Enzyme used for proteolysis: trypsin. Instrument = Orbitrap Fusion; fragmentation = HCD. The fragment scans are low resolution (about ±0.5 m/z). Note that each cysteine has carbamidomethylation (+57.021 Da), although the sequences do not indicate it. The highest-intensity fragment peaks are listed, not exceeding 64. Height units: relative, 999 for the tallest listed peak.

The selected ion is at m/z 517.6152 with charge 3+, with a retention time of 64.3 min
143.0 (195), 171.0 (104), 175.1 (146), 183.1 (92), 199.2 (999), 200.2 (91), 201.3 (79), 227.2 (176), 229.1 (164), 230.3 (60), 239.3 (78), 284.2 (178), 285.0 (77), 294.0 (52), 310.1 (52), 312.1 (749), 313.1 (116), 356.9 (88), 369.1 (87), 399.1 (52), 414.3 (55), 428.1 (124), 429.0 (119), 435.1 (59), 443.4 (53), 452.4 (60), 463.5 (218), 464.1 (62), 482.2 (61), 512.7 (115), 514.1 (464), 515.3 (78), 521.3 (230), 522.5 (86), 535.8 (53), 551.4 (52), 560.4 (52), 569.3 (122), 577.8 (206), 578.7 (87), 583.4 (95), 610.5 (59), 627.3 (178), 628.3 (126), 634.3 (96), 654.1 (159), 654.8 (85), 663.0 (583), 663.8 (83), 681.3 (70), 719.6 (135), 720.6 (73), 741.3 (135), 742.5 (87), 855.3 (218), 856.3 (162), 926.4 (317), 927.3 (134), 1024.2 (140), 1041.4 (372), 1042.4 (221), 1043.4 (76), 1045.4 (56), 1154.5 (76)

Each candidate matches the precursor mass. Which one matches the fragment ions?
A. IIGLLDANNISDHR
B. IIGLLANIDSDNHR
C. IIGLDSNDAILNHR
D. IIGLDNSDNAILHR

Chosen: A (IIGLLDANNISDHR).

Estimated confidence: almost certain
Ions assigned:
mz,ion
199.2,a2
312.1,y2
663.0,y12^2
514.1,y4
1041.4,y9
926.4,y8
521.3,y9^2
1042.4,y9 iso1
855.3,y7
463.5,y8^2
577.8,y10^2
627.3,y5
284.2,b3
227.2,b2
175.1,y1
719.6,y13^2
741.3,y6
927.3,y8 iso1
428.1,y7^2
634.3,y11^2
1154.5,y10